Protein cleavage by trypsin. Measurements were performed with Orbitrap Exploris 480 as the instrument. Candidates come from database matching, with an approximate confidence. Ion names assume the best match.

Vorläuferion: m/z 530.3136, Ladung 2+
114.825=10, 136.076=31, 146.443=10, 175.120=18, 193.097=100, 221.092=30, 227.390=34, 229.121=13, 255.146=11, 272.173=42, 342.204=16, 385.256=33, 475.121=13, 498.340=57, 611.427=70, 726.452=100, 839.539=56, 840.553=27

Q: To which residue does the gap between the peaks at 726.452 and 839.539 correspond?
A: The observed gap, 113.087, agrees with the residue mass of leucine or isoleucine (L/I), 113.084.

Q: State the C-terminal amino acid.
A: Arginine, written R.

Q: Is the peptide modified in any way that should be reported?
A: None to report.

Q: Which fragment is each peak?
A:
  175.120 y1
  272.173 y2
  385.256 y3
  498.340 y4
  611.427 y5
  726.452 y6
  839.539 y7
  221.092 b2
  255.146 y2-NH3
  193.097 a2
  229.121 internal-LD
  342.204 internal-LDL
  136.076 Y immonium

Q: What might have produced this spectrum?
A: GYLDLLIPR (confidence 99%)